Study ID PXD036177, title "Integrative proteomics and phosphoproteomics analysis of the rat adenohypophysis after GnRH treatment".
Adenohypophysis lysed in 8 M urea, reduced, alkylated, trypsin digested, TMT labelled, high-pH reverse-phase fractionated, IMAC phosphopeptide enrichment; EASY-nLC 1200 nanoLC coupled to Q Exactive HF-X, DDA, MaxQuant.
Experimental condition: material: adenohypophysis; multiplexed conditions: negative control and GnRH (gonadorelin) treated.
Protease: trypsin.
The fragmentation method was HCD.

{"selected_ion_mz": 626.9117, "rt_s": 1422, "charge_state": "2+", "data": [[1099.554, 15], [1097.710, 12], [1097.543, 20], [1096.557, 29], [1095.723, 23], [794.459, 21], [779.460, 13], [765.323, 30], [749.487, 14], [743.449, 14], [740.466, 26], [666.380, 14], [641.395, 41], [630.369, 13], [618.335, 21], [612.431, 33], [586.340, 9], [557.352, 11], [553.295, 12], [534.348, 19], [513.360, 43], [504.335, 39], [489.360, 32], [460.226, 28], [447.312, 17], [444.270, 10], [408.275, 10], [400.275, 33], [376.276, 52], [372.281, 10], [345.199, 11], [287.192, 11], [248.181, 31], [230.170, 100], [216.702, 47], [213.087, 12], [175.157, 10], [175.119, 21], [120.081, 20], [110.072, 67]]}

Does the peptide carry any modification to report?
Yes. On the peptide: a TMT 6/10/11-plex tag on the N-terminus and a TMT 6/10/11-plex tag on K8.

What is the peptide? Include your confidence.
(tmt)-GLIVHGAK(tmt) (prob. 99%)

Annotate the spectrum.
376.276 -> y1 | 447.312 -> y2 | 504.335 -> y3 | 641.395 -> y4 | 740.466 -> y5 | 287.192 -> b1 | 400.275 -> b2 | 513.360 -> b3 | 612.431 -> b4 | 749.487 -> b5 | 372.281 -> a2 | 110.072 -> immonium H | 230.170 -> whole tag

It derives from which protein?
Ethylmalonyl-CoA decarboxylase (Echdc1, Q6AYG5), residues 93 to 100.

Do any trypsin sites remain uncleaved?
None present.